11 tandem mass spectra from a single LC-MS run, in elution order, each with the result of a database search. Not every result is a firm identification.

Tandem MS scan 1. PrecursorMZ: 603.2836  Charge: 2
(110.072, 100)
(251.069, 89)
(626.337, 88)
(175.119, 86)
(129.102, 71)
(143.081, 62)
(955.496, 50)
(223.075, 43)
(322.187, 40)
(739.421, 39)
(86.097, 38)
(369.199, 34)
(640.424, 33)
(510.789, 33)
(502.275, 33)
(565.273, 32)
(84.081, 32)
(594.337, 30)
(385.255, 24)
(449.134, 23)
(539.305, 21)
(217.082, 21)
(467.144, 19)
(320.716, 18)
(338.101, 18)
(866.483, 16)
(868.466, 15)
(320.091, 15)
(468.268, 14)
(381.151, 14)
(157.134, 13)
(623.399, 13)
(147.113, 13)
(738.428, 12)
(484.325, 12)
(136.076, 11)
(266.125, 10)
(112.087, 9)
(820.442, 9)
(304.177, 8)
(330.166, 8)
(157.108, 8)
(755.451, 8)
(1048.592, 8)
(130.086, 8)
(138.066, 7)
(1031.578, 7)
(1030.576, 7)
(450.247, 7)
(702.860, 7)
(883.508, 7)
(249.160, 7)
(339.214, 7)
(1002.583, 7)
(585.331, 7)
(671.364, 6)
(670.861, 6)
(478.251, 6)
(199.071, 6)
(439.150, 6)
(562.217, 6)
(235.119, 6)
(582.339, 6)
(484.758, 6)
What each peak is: 86.097: immonium L/I; 110.072: immonium H; 112.087: immonium R-NH3; 157.108: y1-H2O; 175.119: y1; 199.071: SE-H2O internal; 217.082: SE internal; 223.075: a2; 251.069: b2; 320.091: b3-H2O; 330.166: SEI internal; 338.101: b3; 369.199: y3; 439.150: a4; 449.134: b4-H2O; 467.144: b4; 468.268: y4; 478.251: y9++; 539.305: y5; 562.217: b5-H2O; 626.337: y6; 739.421: y7; 868.466: y8; 955.496: y9
Possible peptides:
#1 SM[+31.9898]SEISAVGHR, fairly confident
Precursor mass error: +1.7 ppm
Matched intensity: 54%
Source protein: Acetate kinase (ackA, O52594)
Protein's organism: Acetivibrio thermocellus
Order taken from the database: S1-M2, G9-H10

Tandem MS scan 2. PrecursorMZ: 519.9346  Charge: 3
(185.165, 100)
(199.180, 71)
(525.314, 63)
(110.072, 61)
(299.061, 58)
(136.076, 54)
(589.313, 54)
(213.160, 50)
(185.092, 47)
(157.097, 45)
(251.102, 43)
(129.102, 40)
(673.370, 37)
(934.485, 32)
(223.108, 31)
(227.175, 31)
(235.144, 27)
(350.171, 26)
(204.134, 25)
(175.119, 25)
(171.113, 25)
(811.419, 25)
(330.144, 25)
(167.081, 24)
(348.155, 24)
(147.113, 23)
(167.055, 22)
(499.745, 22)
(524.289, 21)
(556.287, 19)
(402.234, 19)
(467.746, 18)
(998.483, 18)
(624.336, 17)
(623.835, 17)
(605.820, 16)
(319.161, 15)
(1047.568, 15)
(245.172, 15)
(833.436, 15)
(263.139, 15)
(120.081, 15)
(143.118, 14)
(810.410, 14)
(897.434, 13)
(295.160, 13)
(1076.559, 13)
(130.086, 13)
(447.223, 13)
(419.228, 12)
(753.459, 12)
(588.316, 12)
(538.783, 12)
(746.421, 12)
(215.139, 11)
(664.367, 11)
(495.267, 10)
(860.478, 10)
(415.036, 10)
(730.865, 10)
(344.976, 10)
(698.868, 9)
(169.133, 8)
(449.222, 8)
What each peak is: 110.072: immonium H; 136.076: immonium Y; 157.097: a2; 167.081: b2-H2O; 175.119: y1; 185.092: b2; 295.160: y5++; 330.144: b3-H2O; 348.155: b3; 350.171: SYV internal; 419.228: a4; 447.223: b4; 449.222: y8++; 467.746: y9-CH4SO++; 499.745: y9++; 524.289: y10-CH4SO++; 525.314: y5-CH4SO; 556.287: y10++; 589.313: y5; 605.820: y11++; 698.868: y13-CH4SO++; 730.865: y13++; 833.436: y8-CH4SO; 897.434: y8; 934.485: y9-CH4SO; 998.483: y9; 1047.568: y10-CH4SO
Possible peptides:
#1 PSYVITGNHPVAM[+15.9949]R, confident
Precursor mass error: +3.2 ppm
Matched intensity: 44%
Source protein: 5-formaminoimidazole-4-carboxamide-1-(beta)-D-ribofuranosyl 5'-monophosphate synthetase (purP, O27269)
Protein's organism: Methanothermobacter thermautotrophicus
Peptide ends: one end was not made by the enzyme
Order taken from the database: G7-H9, P10-M13

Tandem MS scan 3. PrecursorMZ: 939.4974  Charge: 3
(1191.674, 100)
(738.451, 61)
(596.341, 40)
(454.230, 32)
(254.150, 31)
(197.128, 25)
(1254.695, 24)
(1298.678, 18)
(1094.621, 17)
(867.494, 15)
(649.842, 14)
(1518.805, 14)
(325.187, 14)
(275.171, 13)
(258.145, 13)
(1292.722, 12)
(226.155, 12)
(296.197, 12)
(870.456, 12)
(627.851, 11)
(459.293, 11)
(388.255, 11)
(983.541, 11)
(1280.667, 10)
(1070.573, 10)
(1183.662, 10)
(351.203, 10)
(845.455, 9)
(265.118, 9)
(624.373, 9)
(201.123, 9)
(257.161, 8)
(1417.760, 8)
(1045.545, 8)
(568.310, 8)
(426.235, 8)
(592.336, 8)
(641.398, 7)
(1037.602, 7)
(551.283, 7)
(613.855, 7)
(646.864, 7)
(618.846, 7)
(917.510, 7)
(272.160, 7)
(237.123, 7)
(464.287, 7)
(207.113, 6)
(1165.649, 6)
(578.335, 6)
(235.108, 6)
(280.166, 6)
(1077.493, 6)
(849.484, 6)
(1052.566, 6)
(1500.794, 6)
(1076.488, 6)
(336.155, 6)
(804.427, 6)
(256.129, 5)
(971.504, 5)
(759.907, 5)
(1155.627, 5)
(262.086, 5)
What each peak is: 197.128: b2; 254.150: PGV internal; 256.129: TPG internal; 257.161: y2-H2O; 258.145: y2-NH3; 272.160: SLA internal; 275.171: y2; 296.197: b3; 325.187: PGVA internal; 336.155: AYT internal; 388.255: y3; 454.230: PGVAE internal; 459.293: y4; 592.336: b11++; 618.846: b12-H2O++; 627.851: b12++; 649.842: y12++; 759.907: b14++; 845.455: y7; 870.456: b8; 983.541: b9; 1052.566: b10-H2O; 1070.573: b10; 1165.649: b11-H2O; 1183.662: b11; 1254.695: b12; 1280.667: y12-H2O; 1298.678: y12; 1417.760: b13; 1500.794: b14-H2O; 1518.805: b14
Possible peptides:
#1 VPVSTKEELSLAYTPGVAEP[+15.9949]C[+57.0215]LAIQK, leaning

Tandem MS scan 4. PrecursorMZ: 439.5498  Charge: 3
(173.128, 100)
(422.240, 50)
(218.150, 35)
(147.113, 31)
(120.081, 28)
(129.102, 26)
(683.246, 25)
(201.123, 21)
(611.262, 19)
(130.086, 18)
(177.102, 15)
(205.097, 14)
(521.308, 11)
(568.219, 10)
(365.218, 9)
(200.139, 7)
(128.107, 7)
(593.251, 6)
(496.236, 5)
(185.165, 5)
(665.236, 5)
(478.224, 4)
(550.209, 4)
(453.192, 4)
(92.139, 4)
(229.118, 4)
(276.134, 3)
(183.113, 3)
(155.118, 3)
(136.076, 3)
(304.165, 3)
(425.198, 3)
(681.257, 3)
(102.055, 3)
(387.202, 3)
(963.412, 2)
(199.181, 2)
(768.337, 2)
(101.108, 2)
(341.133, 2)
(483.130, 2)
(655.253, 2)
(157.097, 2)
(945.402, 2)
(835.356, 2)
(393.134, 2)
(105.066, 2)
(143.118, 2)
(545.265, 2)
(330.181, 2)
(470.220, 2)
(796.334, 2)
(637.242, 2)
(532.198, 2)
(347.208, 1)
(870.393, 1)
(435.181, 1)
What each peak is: 101.108: immonium K; 120.081: immonium F; 129.102: y1-H2O; 130.086: y1-NH3; 147.113: y1; 157.097: VG internal; 173.128: a2; 177.102: GF-CO internal; 183.113: y3++; 200.139: y2-H2O; 201.123: b2; 205.097: GF internal; 218.150: y2; 229.118: DL internal; 276.134: GFA internal; 304.165: VGF internal; 347.208: y3-H2O; 365.218: y3; 422.240: y4; 425.198: a4; 435.181: b4-H2O; 453.192: b4; 483.130: VE[+23.9581]DD internal; 521.308: y5; 550.209: b5-H2O; 568.219: b5; 655.253: a6; 665.236: b6-H2O; 683.246: b6; 768.337: a7; 796.334: b7
Possible peptides:
#1 SIVEDDLVGFAK + an aluminium ion in place of three protons (+23.958 Da) (site open), fairly confident
Source protein: Phosphoglycerate kinase (pgk, B5Y8I0)
Protein's organism: Coprothermobacter proteolyticus

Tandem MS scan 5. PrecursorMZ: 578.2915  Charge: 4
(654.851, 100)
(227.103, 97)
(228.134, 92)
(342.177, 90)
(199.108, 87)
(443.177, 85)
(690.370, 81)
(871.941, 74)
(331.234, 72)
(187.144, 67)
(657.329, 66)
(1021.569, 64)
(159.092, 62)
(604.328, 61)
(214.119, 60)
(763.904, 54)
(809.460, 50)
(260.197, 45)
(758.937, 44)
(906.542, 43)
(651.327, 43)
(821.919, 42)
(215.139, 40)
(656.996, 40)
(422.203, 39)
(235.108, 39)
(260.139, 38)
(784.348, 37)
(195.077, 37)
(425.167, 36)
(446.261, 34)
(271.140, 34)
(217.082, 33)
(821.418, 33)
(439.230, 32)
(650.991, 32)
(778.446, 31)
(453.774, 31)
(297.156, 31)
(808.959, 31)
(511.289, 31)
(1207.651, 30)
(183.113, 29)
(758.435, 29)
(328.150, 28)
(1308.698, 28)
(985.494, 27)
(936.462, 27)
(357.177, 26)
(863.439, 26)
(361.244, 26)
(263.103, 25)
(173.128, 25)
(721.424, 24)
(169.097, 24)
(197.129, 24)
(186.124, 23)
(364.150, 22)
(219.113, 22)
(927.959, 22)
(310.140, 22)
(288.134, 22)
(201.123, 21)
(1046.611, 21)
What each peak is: 159.092: immonium W; 186.124: VN-CO internal; 199.108: PE-CO internal; 214.119: VN internal; 217.082: TD internal; 219.113: FA internal; 227.103: PE internal; 228.134: b3; 235.108: DF-CO internal; 260.139: TW-CO internal; 260.197: y2; 263.103: DF internal; 271.140: GVN internal; 288.134: TW internal; 310.140: PET-H2O internal; 328.150: PET internal; 331.234: y3; 342.177: b4; 364.150: TDF internal; 422.203: b5-NH3; 439.230: b5; 443.177: PETD internal; 446.261: y4; 453.774: y7++; 511.289: y8++; 604.328: y9++; 654.851: y10++; 656.996: y16+++; 657.329: y16+++ 13C; 690.370: y11++; 721.424: y6; 763.904: y12++; 784.348: b8; 821.418: y13++; 821.919: y13++ 13C; 871.941: y14++; 906.542: y7; 936.462: y15++; 1021.569: y8; 1207.651: y9; 1308.698: y10
Possible peptides:
#1 AGVNPETDFATWDK[+57.0215]FKDALK, doubtful
#2 AGVNPETDFATWDKFK[+57.0215]DALK, doubtful
The fragments leave the site open.

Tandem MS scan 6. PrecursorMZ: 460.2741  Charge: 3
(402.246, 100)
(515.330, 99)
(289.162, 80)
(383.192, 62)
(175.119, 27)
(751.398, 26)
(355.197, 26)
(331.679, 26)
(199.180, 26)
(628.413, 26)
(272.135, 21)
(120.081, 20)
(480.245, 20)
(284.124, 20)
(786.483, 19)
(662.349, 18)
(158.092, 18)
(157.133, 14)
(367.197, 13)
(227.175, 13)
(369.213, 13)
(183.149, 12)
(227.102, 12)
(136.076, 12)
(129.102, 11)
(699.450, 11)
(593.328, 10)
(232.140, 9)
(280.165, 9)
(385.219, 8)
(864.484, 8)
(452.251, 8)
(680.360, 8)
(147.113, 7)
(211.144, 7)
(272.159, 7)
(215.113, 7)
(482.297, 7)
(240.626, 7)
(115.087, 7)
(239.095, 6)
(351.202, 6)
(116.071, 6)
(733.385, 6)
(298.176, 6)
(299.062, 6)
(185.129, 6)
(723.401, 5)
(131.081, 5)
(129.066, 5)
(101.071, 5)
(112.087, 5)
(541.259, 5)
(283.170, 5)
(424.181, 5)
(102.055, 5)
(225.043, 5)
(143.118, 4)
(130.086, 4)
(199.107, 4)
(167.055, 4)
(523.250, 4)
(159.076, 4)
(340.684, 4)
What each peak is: 102.055: immonium E; 112.087: immonium R-NH3; 131.081: SA-CO internal; 157.133: AI-CO internal; 158.092: y1-NH3; 159.076: SA internal; 175.119: y1; 183.149: PI-CO internal; 185.129: AI internal; 199.107: a2; 199.180: IL-CO internal; 211.144: PI internal; 215.113: y2-NH3; 227.102: b2; 227.175: IL internal; 232.140: y2; 272.135: y3-NH3; 272.159: ISA internal; 280.165: PIS-H2O internal; 284.124: b3; 289.162: y3; 298.176: PIS internal; 355.197: a4; 369.213: PISA internal; 383.192: b4; 385.219: y4-NH3; 402.246: y4; 452.251: a5; 480.245: b5; 482.297: PISAI internal; 515.330: y5; 593.328: b6; 628.413: y6; 662.349: b7-H2O; 680.360: b7; 699.450: y7; 723.401: a8; 733.385: b8-H2O; 751.398: b8; 786.483: y8; 864.484: b9
Possible peptides:
#1 PEGVPISAILIGGR, confident
Precursor mass error: +1.8 ppm
Matched intensity: 82%
Source protein: Phosphoenolpyruvate carboxykinase [GTP] (pckG, A3DJE3)
Protein's organism: Acetivibrio thermocellus
Peptide ends: one end was not made by the enzyme
Order taken from the database: P1-E2

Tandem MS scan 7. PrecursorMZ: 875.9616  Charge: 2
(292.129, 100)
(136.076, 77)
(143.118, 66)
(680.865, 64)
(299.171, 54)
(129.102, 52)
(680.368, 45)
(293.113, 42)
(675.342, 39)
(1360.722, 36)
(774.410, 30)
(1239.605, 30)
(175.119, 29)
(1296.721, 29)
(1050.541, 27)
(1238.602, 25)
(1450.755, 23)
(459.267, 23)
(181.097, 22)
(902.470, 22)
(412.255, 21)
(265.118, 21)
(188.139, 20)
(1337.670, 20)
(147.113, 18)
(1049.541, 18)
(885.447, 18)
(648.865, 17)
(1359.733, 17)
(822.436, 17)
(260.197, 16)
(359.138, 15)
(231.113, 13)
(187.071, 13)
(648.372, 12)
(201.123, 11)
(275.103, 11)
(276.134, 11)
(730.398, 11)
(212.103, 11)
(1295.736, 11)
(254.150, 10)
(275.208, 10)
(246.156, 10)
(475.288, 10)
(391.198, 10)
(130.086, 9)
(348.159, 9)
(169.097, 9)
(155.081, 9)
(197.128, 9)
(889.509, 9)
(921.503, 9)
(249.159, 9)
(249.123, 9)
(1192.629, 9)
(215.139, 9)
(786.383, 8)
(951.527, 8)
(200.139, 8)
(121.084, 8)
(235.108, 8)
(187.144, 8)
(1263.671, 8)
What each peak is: 129.102: y1-H2O; 130.086: y1-NH3; 136.076: immonium Y; 147.113: y1; 212.103: PGG internal; 254.150: VPG internal; 260.197: y2; 275.103: b2-NH3; 292.129: b2; 348.159: M[+15.9949]LS internal; 359.138: PGGM[+15.9949] internal; 391.198: b3; 475.288: y4; 648.865: y13-CH4SO++; 680.865: y13++; 730.398: y14++; 885.447: b9-CH4SO; 889.509: y8; 1263.671: y12; 1296.721: y13-CH4SO; 1360.722: y13
Possible peptides:
#1 YQVPGGM[+15.9949]LSN[+0.9840]LVSQLK, leaning
#2 YQVPGGM[+15.9949]LSNLVSQ[+0.9840]LK, doubtful
The fragments leave the site open.

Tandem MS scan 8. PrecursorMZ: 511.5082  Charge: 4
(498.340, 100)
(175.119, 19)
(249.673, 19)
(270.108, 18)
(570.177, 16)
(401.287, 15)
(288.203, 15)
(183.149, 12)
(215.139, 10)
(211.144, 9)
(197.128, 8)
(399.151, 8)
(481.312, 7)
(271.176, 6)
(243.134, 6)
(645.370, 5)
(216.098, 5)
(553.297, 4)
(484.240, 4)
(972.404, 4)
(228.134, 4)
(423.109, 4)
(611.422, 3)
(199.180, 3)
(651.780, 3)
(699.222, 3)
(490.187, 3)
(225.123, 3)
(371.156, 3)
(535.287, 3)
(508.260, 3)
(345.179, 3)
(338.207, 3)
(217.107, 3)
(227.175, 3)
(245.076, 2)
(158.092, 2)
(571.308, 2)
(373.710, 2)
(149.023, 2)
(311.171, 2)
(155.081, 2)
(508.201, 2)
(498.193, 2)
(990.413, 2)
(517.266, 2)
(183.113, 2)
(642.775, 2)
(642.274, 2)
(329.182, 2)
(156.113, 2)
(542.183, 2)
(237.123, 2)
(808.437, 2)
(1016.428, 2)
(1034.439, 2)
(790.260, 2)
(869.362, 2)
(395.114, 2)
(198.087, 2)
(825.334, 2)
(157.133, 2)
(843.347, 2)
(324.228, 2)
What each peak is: 155.081: PG internal; 158.092: y1-NH3; 175.119: y1; 183.149: IP-CO internal; 198.087: NT-H2O internal; 199.180: LL-CO internal; 211.144: IP internal; 215.139: a2; 216.098: NT internal; 225.123: b2-H2O; 227.175: LL internal; 228.134: LN internal; 243.134: b2; 249.673: y4++; 270.108: PGD internal; 271.176: y2-NH3; 288.203: y2; 311.171: LNT-H2O internal; 324.228: IPI internal; 329.182: LNT internal; 338.207: b3-H2O; 373.710: y6-H2O++; 401.287: y3; 423.109: PGDE[+23.9581] internal; 481.312: y4-NH3; 498.340: y4; 508.201: NTYE internal; 508.260: y9-H2O++; 517.266: y9++; 553.297: b5-H2O; 571.308: b5; 611.422: y5
Possible peptides:
#1 ELLNTYEFPGDEIPIIR + an aluminium ion in place of three protons (+23.958 Da) (site open), fairly confident
Source protein: Elongation factor Tu (tuf, A3DJ00)
Protein's organism: Acetivibrio thermocellus

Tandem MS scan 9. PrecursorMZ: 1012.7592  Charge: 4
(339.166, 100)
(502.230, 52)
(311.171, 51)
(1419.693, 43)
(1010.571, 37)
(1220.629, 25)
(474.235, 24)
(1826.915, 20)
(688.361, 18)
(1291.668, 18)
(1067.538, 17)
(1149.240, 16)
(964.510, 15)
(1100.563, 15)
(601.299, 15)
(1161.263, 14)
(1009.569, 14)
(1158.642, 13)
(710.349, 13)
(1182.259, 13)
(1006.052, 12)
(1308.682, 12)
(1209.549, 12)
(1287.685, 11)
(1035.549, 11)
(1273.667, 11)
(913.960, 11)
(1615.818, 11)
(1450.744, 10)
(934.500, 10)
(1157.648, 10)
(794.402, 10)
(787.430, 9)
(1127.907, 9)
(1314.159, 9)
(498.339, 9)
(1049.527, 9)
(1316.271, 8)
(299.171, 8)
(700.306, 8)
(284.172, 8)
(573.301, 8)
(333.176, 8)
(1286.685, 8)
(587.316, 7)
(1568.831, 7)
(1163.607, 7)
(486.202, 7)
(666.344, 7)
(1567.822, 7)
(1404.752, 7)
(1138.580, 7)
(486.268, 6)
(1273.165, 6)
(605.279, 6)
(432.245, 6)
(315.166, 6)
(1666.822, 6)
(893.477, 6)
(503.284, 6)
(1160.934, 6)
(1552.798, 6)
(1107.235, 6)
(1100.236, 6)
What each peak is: 284.172: y2; 299.171: VAAG internal; 311.171: NPV internal; 339.166: b4-H2O; 486.202: PIC[+57.0215]D internal; 486.268: y4; 502.230: b5-H2O; 587.316: y5; 601.299: b6-H2O; 605.279: y10++; 688.361: y6; 710.349: y12++; 787.430: y7; 913.960: y16++; 934.500: y8; 1049.527: y9; 1067.538: y19++; 1138.580: y21++; 1209.549: y10; 1273.165: y24++; 1273.667: y24++ 13C; 1308.682: y25++; 1419.693: y12; 1615.818: y14; 1826.915: y16
Possible peptides:
#1 Q[+0.9840]VGAYVM[+15.9949]VDMAHIAGLVAAGLHPNPVPIC[+57.0215]DFVTTTTHK, fairly confident
Precursor mass error: +0.5 ppm
Matched intensity: 53%
Source protein: Serine hydroxymethyltransferase (glyA, F4LR98)
Protein's organism: Tepidanaerobacter acetatoxydans
Order taken from the database: Q1-I13, G15-V17, G20-H22, P23-N24, P25-V26, P27-I28, H37-K38

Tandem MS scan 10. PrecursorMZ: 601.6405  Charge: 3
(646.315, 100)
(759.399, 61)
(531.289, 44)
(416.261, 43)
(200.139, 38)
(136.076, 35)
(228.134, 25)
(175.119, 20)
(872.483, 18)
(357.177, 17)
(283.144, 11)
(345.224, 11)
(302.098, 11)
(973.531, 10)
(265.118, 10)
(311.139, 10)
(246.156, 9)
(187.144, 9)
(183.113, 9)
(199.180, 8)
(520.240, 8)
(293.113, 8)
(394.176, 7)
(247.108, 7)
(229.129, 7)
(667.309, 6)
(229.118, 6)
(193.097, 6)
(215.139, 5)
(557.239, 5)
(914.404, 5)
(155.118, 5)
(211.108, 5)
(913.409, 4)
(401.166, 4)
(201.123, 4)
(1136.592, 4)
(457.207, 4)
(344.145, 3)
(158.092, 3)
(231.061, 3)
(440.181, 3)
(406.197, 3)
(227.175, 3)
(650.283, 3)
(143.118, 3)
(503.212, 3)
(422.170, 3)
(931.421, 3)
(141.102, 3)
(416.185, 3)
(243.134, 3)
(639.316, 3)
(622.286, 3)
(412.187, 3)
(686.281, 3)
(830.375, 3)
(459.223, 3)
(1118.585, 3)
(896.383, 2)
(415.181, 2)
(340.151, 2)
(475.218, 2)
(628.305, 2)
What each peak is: 136.076: immonium Y; 158.092: y1-NH3; 175.119: y1; 187.144: TL-CO internal; 199.180: LI-CO internal; 200.139: a2; 201.123: ID-CO internal; 211.108: b2-NH3; 215.139: TL internal; 227.175: LI internal; 228.134: b2; 229.118: ID internal; 229.129: y2-NH3; 231.061: DD internal; 243.134: LQ[+0.9840] internal; 246.156: y2; 247.108: YT-H2O internal; 265.118: YT internal; 283.144: YF-CO internal; 293.113: Q[+0.9840]Y internal; 302.098: DDA internal; 311.139: YF internal; 340.151: b3-NH3; 344.145: IDD internal; 345.224: y3; 357.177: b3; 394.176: FYT-H2O internal; 401.166: DDAV internal; 406.197: LQ[+0.9840]Y internal; 412.187: FYT internal; 415.181: IDDA internal; 416.261: y4; 440.181: Q[+0.9840]YF internal; 503.212: b4-NH3; 520.240: b4; 531.289: y5; 628.305: y6-H2O; 639.316: a5; 646.315: y6; 650.283: b5-NH3; 667.309: b5; 759.399: y7; 830.375: b6; 872.483: y8; 913.409: b7-H2O; 931.421: b7; 973.531: y9; 1118.585: y10-H2O; 1136.592: y10
Possible peptides:
#1 NLQ[+0.9840]YFYTLIDDAVAR, fairly confident
Precursor mass error: +6.1 ppm
Matched intensity: 92%
Source protein: Isocitrate dehydrogenase [NADP] (Cthe_0285, A3DC45)
Protein's organism: Acetivibrio thermocellus
Order taken from the database: N1-L2

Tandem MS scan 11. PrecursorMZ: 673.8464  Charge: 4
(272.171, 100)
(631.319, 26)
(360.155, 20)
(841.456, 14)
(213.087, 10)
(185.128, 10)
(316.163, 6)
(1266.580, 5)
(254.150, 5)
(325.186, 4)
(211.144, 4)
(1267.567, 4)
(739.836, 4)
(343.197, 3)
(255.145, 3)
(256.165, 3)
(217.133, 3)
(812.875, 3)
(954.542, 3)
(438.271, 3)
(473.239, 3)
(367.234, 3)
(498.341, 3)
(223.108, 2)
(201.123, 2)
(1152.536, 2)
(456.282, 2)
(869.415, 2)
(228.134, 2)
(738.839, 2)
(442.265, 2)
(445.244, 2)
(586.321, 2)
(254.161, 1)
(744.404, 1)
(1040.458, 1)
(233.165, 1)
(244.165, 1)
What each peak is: 185.128: b2; 201.123: SL internal; 211.144: LP internal; 213.087: PD internal; 228.134: LN internal; 254.161: y2-H2O; 255.145: y2-NH3; 256.165: b3; 272.171: y2; 316.163: y5++; 325.186: b4-H2O; 343.197: b4; 360.155: PDF internal; 438.271: b5-H2O; 456.282: b5; 473.239: PDFI internal; 586.321: PDFIL internal; 631.319: y5; 744.404: y6; 841.456: y7; 954.542: y8; 1152.536: b11; 1266.580: b12
Possible peptides:
#1 AIASLVSDEELNPDFILPLPFDPR with an aluminium ion in place of three protons (+23.958 Da) (unlocalised), tentative

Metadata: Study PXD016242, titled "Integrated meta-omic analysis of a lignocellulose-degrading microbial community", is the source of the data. The sample: organism: SEM1b microbial consortium (Ruminiclostridium thermocellum, Coprothermobacter proteolyticus, Methanothermobacter thermautotrophicus and others); material: cells from culture; medium: spruce cellulose medium; time: 23 h. Digestion: trypsin. Spectra were acquired by HCD fragmentation; the instrument was Q Exactive.